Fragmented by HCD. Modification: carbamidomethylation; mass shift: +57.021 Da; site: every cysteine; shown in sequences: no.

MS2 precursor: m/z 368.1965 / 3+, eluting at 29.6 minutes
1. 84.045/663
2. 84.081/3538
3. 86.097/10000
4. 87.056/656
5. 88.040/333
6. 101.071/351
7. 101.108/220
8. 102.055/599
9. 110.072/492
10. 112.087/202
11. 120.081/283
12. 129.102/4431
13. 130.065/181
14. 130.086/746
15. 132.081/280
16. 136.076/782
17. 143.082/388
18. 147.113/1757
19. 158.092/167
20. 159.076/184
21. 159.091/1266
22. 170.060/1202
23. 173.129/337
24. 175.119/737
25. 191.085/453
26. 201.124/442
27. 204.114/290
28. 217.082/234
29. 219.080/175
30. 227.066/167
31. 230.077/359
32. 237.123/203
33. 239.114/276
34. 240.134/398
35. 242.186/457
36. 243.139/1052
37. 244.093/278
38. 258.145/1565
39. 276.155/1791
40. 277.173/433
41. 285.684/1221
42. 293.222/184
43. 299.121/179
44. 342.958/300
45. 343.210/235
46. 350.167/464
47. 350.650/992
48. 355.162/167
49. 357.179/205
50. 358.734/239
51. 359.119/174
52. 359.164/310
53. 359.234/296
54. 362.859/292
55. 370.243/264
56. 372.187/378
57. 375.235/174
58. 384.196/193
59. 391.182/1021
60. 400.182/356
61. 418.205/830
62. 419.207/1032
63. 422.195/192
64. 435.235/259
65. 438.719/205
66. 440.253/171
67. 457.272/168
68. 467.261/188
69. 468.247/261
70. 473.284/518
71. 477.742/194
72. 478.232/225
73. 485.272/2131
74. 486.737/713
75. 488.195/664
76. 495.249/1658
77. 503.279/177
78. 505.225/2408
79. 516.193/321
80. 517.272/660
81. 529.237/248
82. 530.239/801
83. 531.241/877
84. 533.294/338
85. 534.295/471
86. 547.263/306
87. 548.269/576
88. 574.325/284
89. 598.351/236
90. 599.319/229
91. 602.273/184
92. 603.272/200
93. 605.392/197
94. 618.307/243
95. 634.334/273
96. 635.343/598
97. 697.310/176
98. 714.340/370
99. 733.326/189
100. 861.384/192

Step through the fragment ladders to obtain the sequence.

In neutral form, the 3+ precursor at m/z 368.1965 has a mass of 1101.568 Da.

The y-ion series, read from the C-terminus, with a start of 19.018 (water plus a proton):
y1 147.113: +128.095 = K
y2 276.155: +129.042 = E
y3 391.182: +115.027 = D
y4 505.225: +114.043 = N
y5 618.307: +113.082 = L/I
The gap from the last y ion to the whole peptide (MH+) is 484.27, which corresponds to a stretch that the mass alone does not identify

With a proton (1.007) as the starting point, the b ladder from the N-terminus reads:
b2 242.186: +241.179 = a gap that fits K + L/I (order open)
b3 370.243: +128.057 = Q
b4 485.272: +115.029 = D
b5 598.351: +113.079 = L/I

Partial sequence: <241.179>QDLNDEK. I and L are not distinguished.

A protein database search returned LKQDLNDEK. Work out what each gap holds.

241.179 Da is LK, whose residues add up to 241.179.
Calculated mass 1101.567 Da; observed 1101.568 Da.

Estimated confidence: very high, 99%
Peak identities: y1+ 147.113; y2+ 276.155; y3+ 391.182; y4+ 505.225; y5+ 618.307; y8++ 495.249; b2+ 242.186; b3+ 370.243; b4+ 485.272; b4++ 243.139; b5+ 598.351; y1-H2O+ 129.102; y1-NH3+ 130.086; y2-H2O+ 258.145; y4-NH3+ 488.195; y7-H2O++ 422.195; y8-NH3++ 486.737; b4-H2O+ 467.261; b4-NH3+ 468.247; int. ND 230.077; int. QD 244.093; int. QDL 357.179; int. NDE 359.119; int. KQD 372.187; immonium E-H2O 84.045; immonium K-NH3 84.081; immonium L/I 86.097; immonium N 87.056; immonium D 88.040; immonium Q 101.071; immonium K 101.108; immonium E 102.055